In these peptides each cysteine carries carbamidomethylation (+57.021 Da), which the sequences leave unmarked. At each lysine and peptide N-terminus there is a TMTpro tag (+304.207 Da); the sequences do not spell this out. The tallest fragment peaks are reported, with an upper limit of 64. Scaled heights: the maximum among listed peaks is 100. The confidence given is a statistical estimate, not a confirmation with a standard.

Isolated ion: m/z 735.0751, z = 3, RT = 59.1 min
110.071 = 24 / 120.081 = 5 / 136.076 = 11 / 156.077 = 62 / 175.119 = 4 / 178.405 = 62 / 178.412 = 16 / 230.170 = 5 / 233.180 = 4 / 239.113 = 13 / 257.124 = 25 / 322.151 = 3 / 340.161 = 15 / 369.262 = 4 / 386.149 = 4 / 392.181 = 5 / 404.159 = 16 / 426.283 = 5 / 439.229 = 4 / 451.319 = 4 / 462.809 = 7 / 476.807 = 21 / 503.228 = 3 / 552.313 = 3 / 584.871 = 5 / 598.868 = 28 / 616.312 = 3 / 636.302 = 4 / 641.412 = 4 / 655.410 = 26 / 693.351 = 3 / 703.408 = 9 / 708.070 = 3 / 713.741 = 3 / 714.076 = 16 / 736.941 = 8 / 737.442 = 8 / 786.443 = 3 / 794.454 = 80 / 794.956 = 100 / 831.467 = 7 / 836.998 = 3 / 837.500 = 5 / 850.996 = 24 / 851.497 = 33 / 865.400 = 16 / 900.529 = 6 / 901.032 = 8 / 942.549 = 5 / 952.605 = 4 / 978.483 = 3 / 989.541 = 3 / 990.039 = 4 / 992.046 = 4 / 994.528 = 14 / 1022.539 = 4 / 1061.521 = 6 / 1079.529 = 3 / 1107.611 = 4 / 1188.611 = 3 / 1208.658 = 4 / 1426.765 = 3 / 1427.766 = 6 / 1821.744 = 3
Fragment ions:
ion	m/z
y1 +H	156.077
y2 +T	257.124
y3 +M[Oxidation]	404.159
y4 +V	503.228
y5 +L	616.312
b1 2+ +K	369.262
b2 2+ +N	426.283
b3 +T	952.605
b3 2+	476.807
b5 2+ +PF	598.868
b6 2+ +L	655.410
b7 2+ +Y	736.941
b8 2+ +D	794.454
b9 2+ +L	850.996
b10 2+ +V	900.529
y2-H2O	239.113
y3-CH4SO	340.161
y3-H2O	386.149
y4-CH4SO	439.229
y5-CH4SO	552.313
precursor-CH4SO 3+	713.741
internal-LYD	392.181
internal-PFLYD	636.302
H immonium	110.071
F immonium	120.081
Y immonium	136.076
b7 2+ M+1	737.442
b8 2+ M+1	794.956
b9 2+ M+1	851.497
b10 2+ M+1	901.032
Peptide: KNTPFLYDLVM[Oxidation]TH - 99%
PTMs: oxidation on M11
Error: +1.4 ppm
Matched intensity: 69%
Bond coverage: 11 of 12
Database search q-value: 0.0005
Peptide ends: one end was not made by the enzyme
Order taken from the database: P4-F5

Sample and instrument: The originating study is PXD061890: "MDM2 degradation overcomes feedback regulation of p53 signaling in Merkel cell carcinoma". The sample analysed here came from Homo sapiens. Protein digestion was performed with trypsin. The instrument in this experiment was Orbitrap Fusion Lumos; ions were fragmented by HCD.